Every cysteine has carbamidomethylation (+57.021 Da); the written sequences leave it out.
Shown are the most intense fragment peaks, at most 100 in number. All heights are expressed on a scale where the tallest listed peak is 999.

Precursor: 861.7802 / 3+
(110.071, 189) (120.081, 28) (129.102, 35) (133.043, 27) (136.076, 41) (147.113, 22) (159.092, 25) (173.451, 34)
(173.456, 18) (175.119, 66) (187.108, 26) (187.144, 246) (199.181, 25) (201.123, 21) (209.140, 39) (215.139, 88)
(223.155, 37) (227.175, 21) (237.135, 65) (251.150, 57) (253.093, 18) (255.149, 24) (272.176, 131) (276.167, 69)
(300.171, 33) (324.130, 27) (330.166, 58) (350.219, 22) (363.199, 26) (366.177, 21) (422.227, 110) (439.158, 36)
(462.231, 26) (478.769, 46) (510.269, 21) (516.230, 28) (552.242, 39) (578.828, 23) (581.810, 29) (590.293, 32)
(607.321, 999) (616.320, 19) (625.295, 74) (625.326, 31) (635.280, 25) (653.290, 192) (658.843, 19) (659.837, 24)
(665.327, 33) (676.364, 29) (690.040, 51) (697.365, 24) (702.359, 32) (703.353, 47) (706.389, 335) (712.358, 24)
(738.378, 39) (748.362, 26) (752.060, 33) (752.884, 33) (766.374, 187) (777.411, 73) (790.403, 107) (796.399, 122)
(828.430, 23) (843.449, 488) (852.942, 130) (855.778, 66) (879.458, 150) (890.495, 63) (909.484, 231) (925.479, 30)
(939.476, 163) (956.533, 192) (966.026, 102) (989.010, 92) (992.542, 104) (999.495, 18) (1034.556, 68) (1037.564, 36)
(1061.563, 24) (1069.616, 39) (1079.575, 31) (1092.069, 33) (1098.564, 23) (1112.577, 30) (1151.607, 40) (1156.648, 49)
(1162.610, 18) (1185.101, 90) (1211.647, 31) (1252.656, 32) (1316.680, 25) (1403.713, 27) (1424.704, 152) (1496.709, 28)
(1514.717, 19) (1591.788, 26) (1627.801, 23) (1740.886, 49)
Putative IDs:
  TIDADHIILSTSCSLLHVPFSTR, very high
Mods: only the fixed ones | Calculated mass: 2582.3163 Da | Error: +1.0 ppm | From protein: 5-methyltetrahydropteroyltriglutamate--homocysteine S-methyltransferase (metE, A0AA86AMS5) | Precursor neutral mass: 2582.319 Da
Peak assignments:
175.12 → y1
276.17 → y2
363.20 → y3
510.27 → y4
607.32 → y5
706.39 → y6
843.45 → y7
422.23 → y7²⁺
956.53 → y8
478.77 → y8²⁺
1069.62 → y9
1156.65 → y10
578.83 → y10²⁺
1316.68 → y11
658.84 → y11²⁺
1403.71 → y12
702.36 → y12²⁺
752.88 → y13²⁺
1591.79 → y14
796.40 → y14²⁺
852.94 → y15²⁺
909.48 → y16²⁺
966.03 → y17²⁺
1034.56 → y18²⁺
1092.07 → y19²⁺
752.06 → y20³⁺
1185.10 → y21²⁺
790.40 → y21³⁺
215.14 → b2
330.17 → b3
516.23 → b5
653.29 → b6
766.37 → b7
879.46 → b8
992.54 → b9
1079.58 → b10
1514.72 → b14
1627.80 → b15
1740.89 → b16
939.48 → b17²⁺
989.01 → b18²⁺
590.29 → y5-NH3
635.28 → b6-H2O
748.36 → b7-H2O
1061.56 → b10-H2O
1162.61 → b11-H2O
581.81 → b11-H2O²⁺
625.33 → b12-H2O²⁺
1496.71 → b14-H2O
187.14 → a2
625.30 → a6
738.38 → a7
855.78 → parent-H2O³⁺
199.18 → internal-II-CO
201.12 → internal-LS
209.14 → internal-HV-CO
223.16 → internal-HI-CO
227.18 → internal-II
237.14 → internal-HV
251.15 → internal-HI
253.09 → internal-DH
324.13 → internal-ADH
350.22 → internal-LHV
366.18 → internal-DHI
439.16 → internal-DADH
110.07 → imm(H)
120.08 → imm(F)
133.04 → imm(C(cam))

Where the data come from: Species in the dataset: Sulfurospirillum multivorans and Sulfurospirillum cavolei NBRC 109482. Conditions of this sample: material: cells; extract: crude extract, short SDS gel cleanup. Proteins were cut into peptides with trypsin. The mass spectrometer used was Orbitrap Fusion, with HCD as the fragmentation method.